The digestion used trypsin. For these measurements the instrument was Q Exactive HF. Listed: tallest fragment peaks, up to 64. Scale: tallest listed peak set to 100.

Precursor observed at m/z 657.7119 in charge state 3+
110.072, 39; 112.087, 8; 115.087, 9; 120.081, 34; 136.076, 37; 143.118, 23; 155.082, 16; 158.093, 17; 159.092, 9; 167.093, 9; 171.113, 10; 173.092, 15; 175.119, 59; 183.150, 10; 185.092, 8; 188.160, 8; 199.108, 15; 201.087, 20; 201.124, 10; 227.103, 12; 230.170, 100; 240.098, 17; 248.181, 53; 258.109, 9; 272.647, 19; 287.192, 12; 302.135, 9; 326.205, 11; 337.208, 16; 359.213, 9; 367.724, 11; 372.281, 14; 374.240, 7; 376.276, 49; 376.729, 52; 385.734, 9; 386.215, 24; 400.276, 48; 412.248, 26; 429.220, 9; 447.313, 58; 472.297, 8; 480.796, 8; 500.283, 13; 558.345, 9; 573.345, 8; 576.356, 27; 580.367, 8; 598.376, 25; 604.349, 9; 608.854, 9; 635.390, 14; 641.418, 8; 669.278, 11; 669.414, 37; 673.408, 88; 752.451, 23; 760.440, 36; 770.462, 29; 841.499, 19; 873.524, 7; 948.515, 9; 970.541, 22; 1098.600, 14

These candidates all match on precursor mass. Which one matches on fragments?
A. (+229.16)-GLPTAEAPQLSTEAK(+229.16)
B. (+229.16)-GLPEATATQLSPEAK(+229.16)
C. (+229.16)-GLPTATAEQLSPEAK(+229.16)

Final answer: C, (+229.16)-GLPTATAEQLSPEAK(+229.16).

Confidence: 99%
Labelled peaks: {"intact tag": 230.17, "b1": 287.19, "int TAE": 302.14, "y4^2": 337.21, "a2": 372.28, "y1": 376.28, "b2": 400.28, "y2": 447.31, "y3-H2O": 558.35, "y3": 576.36, "b4-H2O": 580.37, "b4": 598.38, "a5": 641.42, "b5": 669.41, "y4": 673.41, "b6-H2O": 752.45, "y5": 760.44, "b6": 770.46, "b7": 841.50, "y6": 873.52, "b8": 970.54, "b9": 1098.60}